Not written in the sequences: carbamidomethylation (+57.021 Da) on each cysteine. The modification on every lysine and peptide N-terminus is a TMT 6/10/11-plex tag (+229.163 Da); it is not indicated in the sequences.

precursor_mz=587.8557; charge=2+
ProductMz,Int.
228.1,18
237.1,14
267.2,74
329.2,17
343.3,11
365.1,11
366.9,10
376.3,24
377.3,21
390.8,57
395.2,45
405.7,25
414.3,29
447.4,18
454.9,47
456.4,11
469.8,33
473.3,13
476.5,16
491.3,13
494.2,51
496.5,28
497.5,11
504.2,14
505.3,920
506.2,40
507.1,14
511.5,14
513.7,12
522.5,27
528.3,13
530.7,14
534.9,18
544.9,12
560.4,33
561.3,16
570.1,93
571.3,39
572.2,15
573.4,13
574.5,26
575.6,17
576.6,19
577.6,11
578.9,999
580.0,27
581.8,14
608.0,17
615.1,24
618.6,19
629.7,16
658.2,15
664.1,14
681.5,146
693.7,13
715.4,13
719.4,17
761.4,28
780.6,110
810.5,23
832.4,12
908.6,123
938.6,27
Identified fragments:
y2 +TF: 267.2
y3 +Q: 395.2
y4 +V: 494.2
y7 +PAV: 761.4
b2 +LA: 414.3
b5 +PAV: 681.5
b6 +V: 780.6
b7 +Q: 908.6
prec-H2O²⁺: 578.9
Hits:
1) LAPAVVQTF (confident)
PTMs: only the fixed ones
Precursor error: +0.7 ppm
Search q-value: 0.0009
Precursor neutral mass: 1173.697 Da
Order not fixed by the main ion series: L1-A2, P3-V5, T8-F9

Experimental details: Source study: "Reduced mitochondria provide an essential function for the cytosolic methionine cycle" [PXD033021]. Taxon: Paratrimastix pyriformis. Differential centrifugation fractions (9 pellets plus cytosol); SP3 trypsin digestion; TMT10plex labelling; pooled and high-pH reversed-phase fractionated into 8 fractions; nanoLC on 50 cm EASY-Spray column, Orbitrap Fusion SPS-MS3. The sample: material: cells; tmt channels: differential centrifugation subcellular fractions (LOPIT). Enzyme used for proteolysis: trypsin. The peptide ions were fragmented by CID; the mass spectrometer was Orbitrap Fusion. The fragment scans are low resolution (about ±0.5 m/z).